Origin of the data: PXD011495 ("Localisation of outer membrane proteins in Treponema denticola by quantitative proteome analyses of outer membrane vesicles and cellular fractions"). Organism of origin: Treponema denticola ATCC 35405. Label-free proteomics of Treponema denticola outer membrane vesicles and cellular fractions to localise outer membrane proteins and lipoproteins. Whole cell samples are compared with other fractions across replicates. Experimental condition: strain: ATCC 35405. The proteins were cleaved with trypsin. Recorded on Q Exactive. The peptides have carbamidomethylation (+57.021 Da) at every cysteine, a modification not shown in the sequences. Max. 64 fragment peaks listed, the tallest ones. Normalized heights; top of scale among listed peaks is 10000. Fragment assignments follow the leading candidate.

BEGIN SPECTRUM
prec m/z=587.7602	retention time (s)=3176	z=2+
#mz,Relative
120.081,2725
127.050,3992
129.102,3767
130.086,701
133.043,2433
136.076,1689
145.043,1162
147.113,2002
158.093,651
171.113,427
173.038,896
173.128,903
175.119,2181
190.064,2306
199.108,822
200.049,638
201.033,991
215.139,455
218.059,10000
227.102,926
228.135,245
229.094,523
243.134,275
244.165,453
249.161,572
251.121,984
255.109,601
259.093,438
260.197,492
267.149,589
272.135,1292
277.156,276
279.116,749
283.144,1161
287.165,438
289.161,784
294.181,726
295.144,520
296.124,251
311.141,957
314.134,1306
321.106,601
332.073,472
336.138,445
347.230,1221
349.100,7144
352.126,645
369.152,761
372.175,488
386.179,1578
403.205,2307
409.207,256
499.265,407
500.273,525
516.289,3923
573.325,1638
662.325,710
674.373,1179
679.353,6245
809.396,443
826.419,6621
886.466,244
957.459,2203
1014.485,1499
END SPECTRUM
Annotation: 120.08 immonium F, 133.04 a1, 136.08 immonium Y, 158.09 y1-NH3, 175.12 y1, 190.06 a2, 200.05 b2-H2O, 218.06 b2, 228.14 int. IN, 229.09 int. NN, 249.16 int. YI-CO, 251.12 int. MF-CO, 272.14 y2-NH3, 277.16 int. YI, 279.12 int. MF, 283.14 int. FY-CO, 289.16 y2, 311.14 int. FY, 321.11 a3, 336.14 int. GMF, 349.10 b3, 386.18 y3-NH3, 403.21 y3, 499.27 y4-NH3, 516.29 y4, 662.33 y5-NH3, 679.35 y5, 809.40 y6-NH3, 826.42 y6, 957.46 y7, 1014.49 y8
Sequence: CGMFYINNR
Probability correct: 0.99
Modified residues: only the fixed ones
Elemental formula: C50H75N15O14S2
Calculated mass: 1173.5059 Da
Backbone bonds with an ion: 8 of 8
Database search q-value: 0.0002
Source protein: Small ribosomal subunit protein uS2 (rpsB, Q73K75)
Position in protein: 87-95
Precursor neutral mass: 1173.506 Da
Stretches of unproven order: none
Probable co-eluting peptide: KLEELTGNTVTPESLK, charge 3, m/z 586.99; its peaks: 147.11 y1, 260.20 y2, 347.23 y3, 500.27 b4, 573.33 y5, 674.37 y6